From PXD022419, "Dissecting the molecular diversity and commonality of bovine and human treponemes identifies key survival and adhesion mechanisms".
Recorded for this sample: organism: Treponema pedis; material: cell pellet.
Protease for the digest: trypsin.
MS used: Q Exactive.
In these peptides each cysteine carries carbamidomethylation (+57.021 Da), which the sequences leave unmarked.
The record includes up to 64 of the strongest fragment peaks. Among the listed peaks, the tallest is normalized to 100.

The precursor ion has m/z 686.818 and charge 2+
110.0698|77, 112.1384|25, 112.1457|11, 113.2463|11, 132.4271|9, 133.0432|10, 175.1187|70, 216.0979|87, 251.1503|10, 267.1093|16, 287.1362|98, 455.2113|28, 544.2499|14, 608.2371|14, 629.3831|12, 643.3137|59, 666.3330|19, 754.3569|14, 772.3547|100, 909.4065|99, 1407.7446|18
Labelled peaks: 110.07: H immonium | 175.12: y1 | 216.10: b2 | 251.15: int LH | 267.11: int HE | 287.14: b3 | 544.25: y5-CH4SO | 608.24: y5 | 643.31: y6-CH4SO | 666.33: b6 | 772.35: y7-CH4SO
Peptide call: TNALHEVGM[+15.9949]NDR
How sure: 90%
Bond coverage: 5 of 11; Neutral mass: 1371.621 Da; Residues whose order the peaks leave open: T1-N2, L4-E6, G8-D11